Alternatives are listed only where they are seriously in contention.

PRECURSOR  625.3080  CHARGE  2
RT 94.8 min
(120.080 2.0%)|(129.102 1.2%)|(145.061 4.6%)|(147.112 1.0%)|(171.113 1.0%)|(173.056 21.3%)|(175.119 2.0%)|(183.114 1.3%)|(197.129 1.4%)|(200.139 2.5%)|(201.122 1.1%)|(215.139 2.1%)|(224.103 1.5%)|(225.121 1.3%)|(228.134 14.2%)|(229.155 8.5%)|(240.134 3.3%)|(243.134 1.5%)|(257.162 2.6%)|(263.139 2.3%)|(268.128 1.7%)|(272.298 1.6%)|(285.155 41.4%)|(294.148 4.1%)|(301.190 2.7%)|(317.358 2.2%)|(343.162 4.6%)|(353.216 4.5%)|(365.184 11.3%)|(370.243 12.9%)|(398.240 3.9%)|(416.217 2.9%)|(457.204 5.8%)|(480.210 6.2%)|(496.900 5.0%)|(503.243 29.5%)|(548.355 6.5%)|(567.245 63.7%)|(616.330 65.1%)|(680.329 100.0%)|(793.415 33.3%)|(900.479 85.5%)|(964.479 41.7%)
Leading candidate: (carb)-EIGNIISDAM(ox)K (90%)
Modifications: carbamylation on the N-terminus and oxidation on M10 | Elemental formula: C51H88N14O20S | Calculated monoisotopic mass: 1248.6020 Da | Share of listed intensity explained: 90% | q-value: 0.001 | Protein match: 60 kDa heat shock protein, mitochondrial (HSPD1, P10809) | Location: 181-191 | Species: Homo sapiens | Neutral mass: 1248.601 Da | Order taken from the database: none
Annotation:
mz,ion
129.102,y1-H2O
145.061,a1
147.112,y1
171.113,internal IG
173.056,b1
183.114,internal IS-H2O
200.139,internal NI-CO
201.122,internal IS
228.134,internal NI
268.128,b2-H2O
285.155,internal IGN
294.148,y2
343.162,b3
365.184,y3
398.240,internal IGNI
416.217,y4-CH4SO
457.204,b4
480.210,y4
503.243,y5-CH4SO
567.245,y5
616.330,y6-CH4SO
680.329,y6
793.415,y7
900.479,y9-CH4SO
964.479,y9

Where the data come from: Derived from Homo sapiens. Recorded for this sample: clinical group: ovarian cancer metastasis; extract: ECM enrichment, urea solubilization, trypsin digest. Digest: trypsin. Mass spectrometer used: Q Exactive.